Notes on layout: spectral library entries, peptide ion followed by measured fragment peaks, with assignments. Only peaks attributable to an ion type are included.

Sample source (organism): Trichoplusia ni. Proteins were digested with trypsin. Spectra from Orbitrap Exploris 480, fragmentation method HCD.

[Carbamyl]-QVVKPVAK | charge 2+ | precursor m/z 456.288
<129.102, 68>[y1-H2O] <130.086, 33>[y1-NH3] <144.077, 37>[a1] <147.113, 42>[y1] <169.134, 5>[internal PV-CO] <172.072, 100>[b1] <197.128, 6>[internal PV] <200.139, 14>[y2-H2O] <218.150, 29>[y2] <228.170, 6>[internal VK]
<254.112, 13>[b2-NH3] <268.165, 14>[internal PVA] <271.139, 24>[b2] <317.218, 4>[y3] <321.220, 4>[y6²⁺] <325.223, 10>[internal VKP] <353.182, 10>[b3-NH3] <370.208, 5>[b3] <370.754, 5>[y7²⁺] <396.260, 22>[y4-H2O]
<414.271, 85>[y4] <447.773, 39>[precursor-NH3²⁺] <542.366, 42>[y5] <578.329, 6>[b5-NH3] <641.435, 52>[y6] <677.396, 9>[b6-NH3] <740.503, 42>[y7] <748.438, 4>[b7-NH3]
Estimated confidence: 0.85

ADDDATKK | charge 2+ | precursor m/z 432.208
<129.102, 80>[y1-H2O] <130.086, 20>[y1-NH3] <147.113, 30>[y1] <155.081, 3>[internal AT-H2O] <159.076, 69>[a2] <173.092, 9>[internal AT] <187.071, 73>[b2] <203.066, 6>[internal DD-CO] <212.139, 7>[internal TK-H2O] <230.150, 24>[internal TK]
<231.061, 21>[internal DD] <257.196, 6>[y2-H2O] <275.207, 28>[y2] <281.663, 8>[y5²⁺] <283.176, 3>[internal ATK-H2O] <301.187, 4>[internal ATK] <302.098, 23>[b3] <330.171, 4>[y6-H2O²⁺] <339.177, 24>[y6²⁺] <346.088, 11>[internal DDD]
<376.255, 19>[y3] <387.684, 4>[y7-H2O²⁺] <396.690, 36>[y7²⁺] <399.114, 4>[b4-H2O] <403.145, 11>[internal DDAT] <417.125, 11>[b4] <423.203, 8>[precursor-H2O²⁺] <429.280, 7>[y4-H2O] <447.292, 39>[y4] <544.308, 4>[y5-H2O]
<562.319, 47>[y5] <659.337, 12>[y6-H2O] <677.347, 100>[y6] <774.361, 17>[y7-H2O] <792.373, 86>[y7]
Estimated confidence: 0.99